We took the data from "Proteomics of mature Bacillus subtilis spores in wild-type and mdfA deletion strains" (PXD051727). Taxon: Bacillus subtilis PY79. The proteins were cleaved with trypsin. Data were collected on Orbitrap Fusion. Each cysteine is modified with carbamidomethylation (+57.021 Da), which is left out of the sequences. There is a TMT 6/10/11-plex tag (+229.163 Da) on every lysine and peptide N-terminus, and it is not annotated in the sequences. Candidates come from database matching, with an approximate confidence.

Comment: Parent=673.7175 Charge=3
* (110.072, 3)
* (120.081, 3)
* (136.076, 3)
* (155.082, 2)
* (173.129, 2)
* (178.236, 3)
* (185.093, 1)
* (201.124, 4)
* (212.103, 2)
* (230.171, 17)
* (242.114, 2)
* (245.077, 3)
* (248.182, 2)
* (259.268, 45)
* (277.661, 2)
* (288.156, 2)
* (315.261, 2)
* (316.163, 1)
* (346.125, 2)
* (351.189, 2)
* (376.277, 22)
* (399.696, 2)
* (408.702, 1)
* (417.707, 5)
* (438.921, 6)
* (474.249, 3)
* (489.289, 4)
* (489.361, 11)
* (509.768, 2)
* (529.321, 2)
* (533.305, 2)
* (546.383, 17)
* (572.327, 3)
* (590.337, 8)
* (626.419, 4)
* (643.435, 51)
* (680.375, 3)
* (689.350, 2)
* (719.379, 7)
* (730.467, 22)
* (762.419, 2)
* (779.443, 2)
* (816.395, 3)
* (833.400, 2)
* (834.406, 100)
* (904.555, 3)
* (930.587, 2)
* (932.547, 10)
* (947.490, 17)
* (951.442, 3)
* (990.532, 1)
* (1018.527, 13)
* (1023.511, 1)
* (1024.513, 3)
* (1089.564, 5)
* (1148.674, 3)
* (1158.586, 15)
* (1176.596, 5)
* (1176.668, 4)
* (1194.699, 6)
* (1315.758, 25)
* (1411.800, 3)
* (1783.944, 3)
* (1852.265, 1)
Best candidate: GTTTEDIAASISPGLK
Match probability: 0.99
Modified residues: only the fixed ones; Molecular formula: C82[13C]8H153N19[15N]2O30; Theoretical neutral mass: 2018.1301 Da; Precursor mass error: +0.3 ppm; Share of listed intensity explained: 67%; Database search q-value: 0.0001; Organism: Bacillus subtilis; Residues the ladder does not order: G1-T3
Matched peaks: 155.082 int(PG), 173.129 int(SI-CO), 185.093 int(SP), 201.124 int(SI), 230.171 cleaved tag, 242.114 int(SPG), 245.077 int(ED), 288.156 int(SIS), 346.125 int(TED), 376.277 y1, 489.289 b3, 489.361 y2, 546.383 y3, 572.327 b4-H2O, 590.337 b4, 643.435 y4, 719.379 b5, 730.467 y5, 816.395 b6-H2O, 834.406 b6, 930.587 y7, 947.490 b7, 990.532 a8, 1018.527 b8, 1089.564 b9, 1158.586 b10-H2O, 1176.596 b10, 1411.800 y12-H2O